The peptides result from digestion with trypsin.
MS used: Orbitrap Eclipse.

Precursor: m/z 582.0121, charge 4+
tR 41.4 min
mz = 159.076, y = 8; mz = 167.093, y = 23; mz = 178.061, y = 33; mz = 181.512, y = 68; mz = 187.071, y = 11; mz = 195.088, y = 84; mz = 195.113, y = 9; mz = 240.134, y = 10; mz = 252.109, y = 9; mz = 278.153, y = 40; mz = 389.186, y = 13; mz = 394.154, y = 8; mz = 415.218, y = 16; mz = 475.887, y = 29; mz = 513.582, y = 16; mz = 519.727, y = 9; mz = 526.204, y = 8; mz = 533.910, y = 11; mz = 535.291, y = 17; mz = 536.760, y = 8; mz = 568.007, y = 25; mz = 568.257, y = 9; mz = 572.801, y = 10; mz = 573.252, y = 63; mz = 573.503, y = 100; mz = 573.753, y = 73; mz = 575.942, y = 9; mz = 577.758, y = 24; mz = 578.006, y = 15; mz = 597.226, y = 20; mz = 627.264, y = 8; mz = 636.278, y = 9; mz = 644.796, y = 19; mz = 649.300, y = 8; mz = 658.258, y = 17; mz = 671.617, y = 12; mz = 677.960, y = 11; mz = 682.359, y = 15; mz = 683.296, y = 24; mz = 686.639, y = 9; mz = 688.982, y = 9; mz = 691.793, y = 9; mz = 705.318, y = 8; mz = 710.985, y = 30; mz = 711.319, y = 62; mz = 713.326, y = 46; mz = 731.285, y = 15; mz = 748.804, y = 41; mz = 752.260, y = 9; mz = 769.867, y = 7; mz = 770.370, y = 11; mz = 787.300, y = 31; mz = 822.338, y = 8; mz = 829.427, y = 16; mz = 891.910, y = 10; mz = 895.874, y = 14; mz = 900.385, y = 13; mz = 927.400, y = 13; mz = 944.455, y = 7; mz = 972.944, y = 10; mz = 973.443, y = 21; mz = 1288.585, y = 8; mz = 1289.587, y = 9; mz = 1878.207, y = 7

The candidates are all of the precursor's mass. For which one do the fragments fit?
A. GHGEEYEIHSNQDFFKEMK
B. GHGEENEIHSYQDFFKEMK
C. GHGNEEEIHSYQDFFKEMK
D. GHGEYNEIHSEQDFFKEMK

Choice D (GHGEYNEIHSEQDFFKEMK).

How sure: 99%
Labelled peaks: 278.153 y2 | 535.291 y4 | 682.359 y5 | 829.427 y6 | 415.218 y6++ | 944.455 y7 | 536.760 y8++ | 1288.585 y10 | 644.796 y10++ | 713.326 y11++ | 475.887 y11+++ | 769.867 y12++ | 513.582 y12+++ | 972.944 y15++ | 710.985 y17+++ | 195.088 b2 | 252.109 b3 | 658.258 b6 | 787.300 b7 | 394.154 b7++ | 900.385 b8 | 627.264 b11++ | 748.804 b13++ | 822.338 b14++ | 895.874 b15++ | 683.296 b17+++ | 389.186 y3-H2O | 636.278 y10-NH3++ | 526.204 b5-H2O | 167.093 a2 | 577.758 parent-NH3++++ | 159.076 int GE-CO | 187.071 int GE | 578.006 parent-NH3++++ 13C | 711.319 y17+++ 13C | 770.370 y12++ 13C | 973.443 y15++ 13C | 1289.587 y10 13C